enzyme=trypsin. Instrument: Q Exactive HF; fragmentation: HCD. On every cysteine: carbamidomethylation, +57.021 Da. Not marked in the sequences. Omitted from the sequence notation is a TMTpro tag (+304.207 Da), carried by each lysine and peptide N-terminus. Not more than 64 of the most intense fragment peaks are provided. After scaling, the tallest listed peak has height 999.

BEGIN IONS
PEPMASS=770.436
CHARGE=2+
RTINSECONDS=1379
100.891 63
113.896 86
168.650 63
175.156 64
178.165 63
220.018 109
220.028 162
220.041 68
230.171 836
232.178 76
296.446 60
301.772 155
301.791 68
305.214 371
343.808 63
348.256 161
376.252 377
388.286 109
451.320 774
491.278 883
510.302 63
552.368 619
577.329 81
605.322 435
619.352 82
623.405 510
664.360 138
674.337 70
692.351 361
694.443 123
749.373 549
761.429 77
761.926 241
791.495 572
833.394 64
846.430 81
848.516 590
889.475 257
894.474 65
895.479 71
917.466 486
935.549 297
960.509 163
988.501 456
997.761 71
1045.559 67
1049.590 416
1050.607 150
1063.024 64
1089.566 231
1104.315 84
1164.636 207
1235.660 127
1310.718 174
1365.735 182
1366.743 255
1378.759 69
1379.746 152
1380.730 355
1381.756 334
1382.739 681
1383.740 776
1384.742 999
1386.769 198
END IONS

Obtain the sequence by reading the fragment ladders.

The precursor at m/z 770.436, charge 2+, has a neutral mass of 1538.857 Da.

The y series is read from the C-terminus and starts from water plus a proton (19.018):
y1 451.320: +432.302 = K(+304.21)
y2 552.368: +101.048 = T
y3 623.405: +71.037 = A
y4 694.443: +71.038 = A
y5 791.495: +97.052 = P
y6 848.516: +57.021 = G
y7 935.549: +87.033 = S
y8 1049.590: +114.041 = N
From the final y ion to the full peptide (MH+): 490.27 = possibly W, or A + D, or E + G, after taking off the terminal +304.21

b series, reading in from the N-terminus, initial value a proton (1.007):
b1 376.252: +375.245 = A with the terminal +304.21
b2 491.278: +115.026 = D
b3 605.322: +114.044 = N
b4 692.351: +87.029 = S
b5 749.373: +57.022 = G
b6 846.430: +97.057 = P
b7 917.466: +71.036 = A
b8 988.501: +71.035 = A
Delta mass, final b ion to full peptide (MH+ minus water): 533.35 = possibly K(+304.21) + T

This spectrum was matched to ADNSGPAATK, which has a computed mass of 1538.855 Da.

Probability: 99%
Peaks accounted for:
* 451.32 = y1
* 552.37 = y2
* 623.41 = y3
* 694.44 = y4
* 791.50 = y5
* 848.52 = y6
* 935.55 = y7
* 1049.59 = y8
* 376.25 = b1
* 491.28 = b2
* 605.32 = b3
* 692.35 = b4
* 749.37 = b5
* 846.43 = b6
* 917.47 = b7
* 988.50 = b8
* 674.34 = b4-18
* 348.26 = a1
* 577.33 = a3
* 664.36 = a4
* 889.48 = a7
* 960.51 = a8
* 761.43 = prec-18^2+
* 761.93 = prec-17^2+
* 305.21 = tag ion